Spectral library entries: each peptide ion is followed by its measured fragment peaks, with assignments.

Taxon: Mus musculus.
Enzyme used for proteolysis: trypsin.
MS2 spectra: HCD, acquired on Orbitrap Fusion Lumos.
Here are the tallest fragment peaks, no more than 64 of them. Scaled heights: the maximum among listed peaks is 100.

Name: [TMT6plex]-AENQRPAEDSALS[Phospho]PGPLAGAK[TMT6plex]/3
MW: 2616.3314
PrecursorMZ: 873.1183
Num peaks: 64
141.102 8 internal PA-CO
155.082 10 internal PG
167.082 9
169.097 14 internal PA
178.226 23
183.149 15
230.170 65 intact tag
248.181 10
273.213 7 a1+
301.207 13 b1+
333.195 6
347.193 7
352.198 6
376.276 30 y1+
414.730 9 b5++
430.250 10 b2+
447.313 13 y2+
504.335 55 y3+
544.293 8 b3+
563.296 6 b8++
575.372 53 y4+
584.817 6
596.324 16
620.810 53 b9++
626.308 44
655.820 6
664.327 17 b10++
672.352 7 b4+
685.847 16
688.456 13 y5+
699.844 17 b11++
742.390 7
756.387 8 b12++
783.432 6
785.509 29 y6+
786.431 6
790.897 29 b13-H3PO4++
811.426 19 b5-NH3+
825.426 14
825.927 18
828.451 7 b5+
834.789 11
839.422 7 b14-H3PO4++
839.922 9 b14-H3PO4++ iso1
840.459 23 precursor-H3PO4+++
840.793 100
842.529 29 y7+
846.797 10
867.934 20 b15-H3PO4++
939.583 36 y8+
959.506 13
966.445 7
1009.020 7
1023.468 9
1085.497 6
1086.495 6
1182.123 11
1182.624 17
1240.610 14 b9+
1370.683 11 a11+
1381.656 6 b11-NH3+
1398.679 11 b11+
1483.767 14
1580.783 12 b13-H3PO4+
Assignment confidence: 99%

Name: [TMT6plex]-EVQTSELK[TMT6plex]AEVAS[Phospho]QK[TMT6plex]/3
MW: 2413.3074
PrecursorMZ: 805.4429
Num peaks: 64
110.071 4
158.129 3
158.135 3
173.149 4
176.159 3
178.222 50
186.153 4
188.159 3
202.901 3
226.118 4
229.166 4
230.162 5
230.170 66 intact tag
235.038 4
248.181 9
261.481 3
272.171 4
330.210 3
331.218 9 a1+
359.213 15 b1+
376.276 12 y1+
456.308 4
458.281 8 b2+
473.325 4
478.415 3
490.515 4
504.333 8 y2+
559.357 4
573.355 6 y3-H3PO4+
586.339 8 b3+
587.997 4
644.392 12 y4-H3PO4+
673.408 6
687.403 11 b8++
707.444 4 y9-H3PO4++
710.963 4
743.458 5 y5-H3PO4+
750.359 3
772.450 8
772.784 100 precursor-H3PO4+++
778.788 35
787.444 19 b10++
798.526 5
815.483 6 y11-H3PO4++
836.980 8 b11++
857.768 4
866.006 9 y12-H3PO4++
872.500 14 b12++
903.458 7 b6+
930.034 7 y13-H3PO4++
943.541 9 y7-H3PO4+
971.036 4 b14-H3PO4++
979.568 9 y14-H3PO4++
980.039 7
1002.072 5
1016.541 5 b7+
1033.576 4
1044.084 6
1071.098 6
1079.613 4
1080.109 20
1089.109 5
1090.116 8
1137.441 5
Assignment confidence: 99%

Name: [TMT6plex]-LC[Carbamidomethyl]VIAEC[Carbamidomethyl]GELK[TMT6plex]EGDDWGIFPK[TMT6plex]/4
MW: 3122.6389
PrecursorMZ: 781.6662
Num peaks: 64
120.081 20 immonium F
132.081 2
133.043 4 immonium C(cam)
159.092 13 immonium W
178.222 26
201.087 3 internal AE
230.170 31 intact tag
237.168 22 y2++
248.181 3
310.702 3 y3++
315.259 3 a1+
343.254 8 b1+
344.226 2
347.102 3 internal EC[Carbamidomethyl]G
376.276 36 y1+
386.261 2
472.325 4
473.329 100 y2+
503.285 14 b2+
574.359 8 a3+
600.393 3 internal ELK[TMT6plex]
602.354 28 b3+
602.387 3 y3-H2O+
620.397 29 y3+
659.356 2 internal K[TMT6plex]EGD
687.443 2 a4+
715.438 24 b4+
734.696 2
774.385 5
786.475 20 b5+
790.502 6 y5+
797.730 3
866.480 9 b11++
887.466 2
887.525 3 a6+
909.615 2
910.398 2
915.517 16 b6+
917.003 2
931.002 5 b12++
931.380 2
932.018 2 y12++
959.514 3 b13++
1010.425 2
1017.025 7 b14++
1065.535 3 b15-H2O++
1073.533 3
1074.539 21 b15++
1122.197 2
1130.570 4
1131.562 8
1153.581 3
1167.580 4 b16++
1182.094 3
1187.585 2 b17-NH3++
1196.090 18 b17++
1239.135 4
1252.632 3 b18++
1261.612 7 b9+
1316.628 2
1374.700 3 b10+
1391.724 2
1433.644 3
1676.747 2
Assignment confidence: 99%

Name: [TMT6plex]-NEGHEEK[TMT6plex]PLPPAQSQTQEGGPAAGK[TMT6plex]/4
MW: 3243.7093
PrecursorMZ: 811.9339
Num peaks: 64
141.102 8 internal PA-CO
169.097 7 internal PA
178.223 29
212.103 6 internal GGP
230.113 6 internal QT
230.170 51 intact tag
248.181 7
258.109 6 internal QE
266.150 9 internal PPA
283.176 6
297.156 7 internal PAQ
336.715 10 y5++
344.213 8 b1+
366.213 7
376.276 17 y1+
394.209 16 internal PPAQ
428.231 13 b7+++
433.297 67 y2+
463.230 6
498.275 17 b9+++
504.334 61 y3+
515.965 5
516.299 6
530.278 7 b3+
530.628 10 b10+++
575.371 23 y4+
586.658 6 b12+++
609.299 8 internal PPAQSQ
627.846 13
641.843 56 b7++
667.337 10 b4+
672.424 50 y5+
690.370 17 b8++
695.419 8
729.446 17 y6+
732.411 5
732.914 50
746.412 7
746.912 100 b9++
754.404 5
763.413 19
763.497 6
772.419 11
773.441 6
786.467 44 y7+
795.438 10 b10++
796.378 7 b5+
865.487 10
879.483 10 b12++
879.983 17 b12++ iso1
915.510 23 y8+
925.421 16 b6+
929.516 5
943.512 13 b13++
978.023 11 b14-H2O++
987.029 7 b14++
1026.542 8 y9-NH3+
1043.566 6 y9+
1051.560 7
1144.616 8 y10+
1282.678 12 b7+
1309.697 5
1464.821 9 a9+
1492.816 23 b9+
Assignment confidence: 99%